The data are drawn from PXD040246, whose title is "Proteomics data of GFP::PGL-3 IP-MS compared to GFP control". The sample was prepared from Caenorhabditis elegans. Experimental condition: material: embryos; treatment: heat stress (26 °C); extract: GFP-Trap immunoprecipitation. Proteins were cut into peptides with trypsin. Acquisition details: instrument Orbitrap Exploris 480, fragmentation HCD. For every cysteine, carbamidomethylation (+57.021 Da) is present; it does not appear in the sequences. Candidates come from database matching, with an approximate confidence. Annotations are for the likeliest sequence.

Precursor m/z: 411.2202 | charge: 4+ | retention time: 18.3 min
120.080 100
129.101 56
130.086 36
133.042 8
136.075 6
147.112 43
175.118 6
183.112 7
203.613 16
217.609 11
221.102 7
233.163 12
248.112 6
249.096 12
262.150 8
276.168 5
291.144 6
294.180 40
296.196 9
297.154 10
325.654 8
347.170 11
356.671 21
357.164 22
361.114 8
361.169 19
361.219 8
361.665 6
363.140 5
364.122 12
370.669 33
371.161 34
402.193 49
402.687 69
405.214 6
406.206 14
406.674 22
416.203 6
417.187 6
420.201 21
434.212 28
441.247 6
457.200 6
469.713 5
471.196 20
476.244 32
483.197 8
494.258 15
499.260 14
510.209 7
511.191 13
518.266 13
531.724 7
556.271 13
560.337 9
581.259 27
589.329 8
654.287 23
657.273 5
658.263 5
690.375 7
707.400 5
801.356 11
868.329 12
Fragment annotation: 175.12 [y1] | 262.15 [y2] | 361.22 [y3] | 476.24 [y4] | 589.33 [y5] | 690.38 [y6] | 370.67 [b6 2+] | 420.20 [b7 2+] | 361.67 [b6-H2O 2+] | 518.27 [b9-H2O 2+]
Candidates, best first:
  RDHHGHVLTIDVSR | strong
Error: +1.3 ppm | Explained intensity: 13% | Bond coverage: 8 of 13 | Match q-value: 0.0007 | Species: Caenorhabditis elegans | Observed mass: 1640.852 Da | Residues whose order the peaks leave open: R1-H6